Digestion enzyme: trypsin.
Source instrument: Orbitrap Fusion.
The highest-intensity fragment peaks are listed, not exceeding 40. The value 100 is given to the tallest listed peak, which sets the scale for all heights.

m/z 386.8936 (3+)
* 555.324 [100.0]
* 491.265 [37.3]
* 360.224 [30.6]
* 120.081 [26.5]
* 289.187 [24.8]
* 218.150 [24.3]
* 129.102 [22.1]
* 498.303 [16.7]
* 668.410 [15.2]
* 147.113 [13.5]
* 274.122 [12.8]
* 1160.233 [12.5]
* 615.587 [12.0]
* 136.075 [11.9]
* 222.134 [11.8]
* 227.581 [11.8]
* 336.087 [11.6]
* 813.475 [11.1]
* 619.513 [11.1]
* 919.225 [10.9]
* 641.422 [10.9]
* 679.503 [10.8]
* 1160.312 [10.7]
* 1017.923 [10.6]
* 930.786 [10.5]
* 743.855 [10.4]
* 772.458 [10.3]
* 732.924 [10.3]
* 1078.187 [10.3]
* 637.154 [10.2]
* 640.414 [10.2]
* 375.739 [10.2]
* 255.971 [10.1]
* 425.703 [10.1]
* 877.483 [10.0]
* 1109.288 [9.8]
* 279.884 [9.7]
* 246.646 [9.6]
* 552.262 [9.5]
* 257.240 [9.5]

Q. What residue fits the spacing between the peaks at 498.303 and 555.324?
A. A gap of 57.021 fits glycine (G), residue mass 57.021.

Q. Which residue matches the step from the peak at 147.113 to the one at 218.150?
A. Here the gap is 71.037, a match for alanine (A) with its residue mass of 71.037.

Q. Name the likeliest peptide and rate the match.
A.
1. RLIDGIMAAAK: 99%

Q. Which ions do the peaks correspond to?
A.
ion	m/z
y1	147.11
y2	218.15
y3	289.19
y4	360.22
y5	491.27
b4	498.30
b5	555.32
b6	668.41
y1-H2O	129.10
a6	640.41
MAA internal	274.12

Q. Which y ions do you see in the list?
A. y1, y2, y3, y4 and y5.

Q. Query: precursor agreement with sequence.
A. The error is -0.1 ppm, given a calculated m/z of 386.8936.

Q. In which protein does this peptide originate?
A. Glutamate-1-semialdehyde 2,1-aminomutase, chloroplastic (GSA, Q39566), residues 368 to 378.

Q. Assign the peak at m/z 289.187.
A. The annotation at m/z 289.187 is y3, which stands for the last 3 residues (AAK), charge 1+.